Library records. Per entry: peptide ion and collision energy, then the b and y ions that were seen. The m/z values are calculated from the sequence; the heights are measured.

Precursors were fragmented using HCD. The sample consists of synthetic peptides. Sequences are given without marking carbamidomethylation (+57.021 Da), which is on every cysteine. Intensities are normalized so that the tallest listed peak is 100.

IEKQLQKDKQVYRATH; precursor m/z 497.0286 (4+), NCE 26
156.077	9	y1
243.134	14	b2
334.854	1	y8+++
371.221	1	b9+++
371.229	1	b3
373.196	1	y9+++
415.895	3	y10+++
437.730	2	y7++
458.581	1	y11+++
492.280	3	b8++
496.276	4	y12+++
499.287	3	b4
501.778	10	y8++
538.962	10	y13+++
556.327	1	b9++
559.291	6	y9++
581.660	100	y14+++
610.679	9	b15+++
612.372	1	b5
623.339	14	y10++
624.674	85	y15+++
647.326	3	y5
687.368	3	y11++
743.910	8	y12++
746.394	4	y6
807.939	7	y13++
874.453	2	y7

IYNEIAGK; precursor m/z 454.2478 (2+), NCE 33
147.113	11	y1
204.134	35	y2
275.171	91	y3
277.155	14	b2
388.255	43	y4
391.198	4	b3
397.706	1	y7++
517.298	22	y5
520.240	12	b4
631.341	100	y6
794.404	82	y7

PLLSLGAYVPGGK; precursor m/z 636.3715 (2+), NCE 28
147.113	13	y1
204.134	2	y2
211.144	59	b2
261.156	11	y3
324.228	23	b3
358.208	100	y4
411.260	11	b4
457.277	4	y5
524.344	5	b5
620.340	8	y6
691.377	13	y7
748.399	35	y8
815.466	4	b8
861.483	13	y9
914.535	4	b9
948.515	22	y10
1061.599	20	y11
1174.683	4	y12

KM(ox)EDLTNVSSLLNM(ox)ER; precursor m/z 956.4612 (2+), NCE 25
175.119	11	y1
276.138	12	b2
304.162	4	y2
405.180	10	b3
451.197	5	y3
520.207	24	b4
565.240	25	y4
633.291	19	b5
678.324	22	y5
734.339	13	b6
791.408	8	y6
848.382	8	b7
878.440	23	y7
947.450	100	b8
965.472	80	y8
1034.482	9	b9
1064.541	26	y9
1121.514	3	b10
1178.583	31	y10
1234.598	8	b11
1279.631	36	y11
1347.682	9	b12
1392.715	26	y12
1461.725	2	b13
1507.742	12	y13
1608.761	2	b14
1636.785	15	y14
1737.803	5	b15
1783.820	4	y15

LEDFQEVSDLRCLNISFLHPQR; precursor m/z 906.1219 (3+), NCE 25
175.119	42	y1
243.134	26	b2
358.161	28	b3
400.230	21	y3
633.288	18	b5
827.454	32	y13++
860.404	21	b14++
884.474	61	y7
884.967	19	y14++
928.483	97	y15++
978.018	83	y16++
1042.539	69	y17++
1106.568	100	y18++
1111.601	24	y9
1159.068	29	b19++
1180.102	32	y19++
1237.616	84	y20++

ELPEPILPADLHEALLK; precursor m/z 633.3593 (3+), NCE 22
147.113	1	y1
187.144	4	y3++
243.134	26	b2
260.197	1	y2
340.187	1	b3
355.713	1	y6++
412.255	5	y7++
444.318	1	y4
469.229	3	b4
469.769	1	y8++
553.814	17	y10++
573.361	1	y5
610.356	15	y11++
666.898	2	y12++
679.366	1	b6
710.420	1	y6
715.424	100	y13++
779.946	5	y14++
823.504	1	y7
828.472	57	y15++
938.531	1	y8
1009.568	1	y9
1106.620	10	y10
1219.704	1	y11
1429.841	1	y13

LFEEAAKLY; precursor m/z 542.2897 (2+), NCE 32
182.081	45	y1
261.160	100	b2
283.171	3	y5++
295.165	20	y2
390.202	15	b3
423.260	60	y3
485.748	7	y8++
494.297	35	y4
519.245	5	b4
565.334	47	y5
590.282	7	b5
661.319	8	b6
694.377	55	y6
789.414	26	b7
823.420	92	y7
902.498	15	b8
970.488	33	y8

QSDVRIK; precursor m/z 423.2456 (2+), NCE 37
147.113	44	y1
258.187	10	y4++
260.197	15	y2
293.651	28	b5++
350.193	39	b6++
416.298	34	y3
515.366	100	y4
630.393	39	y5
717.425	26	y6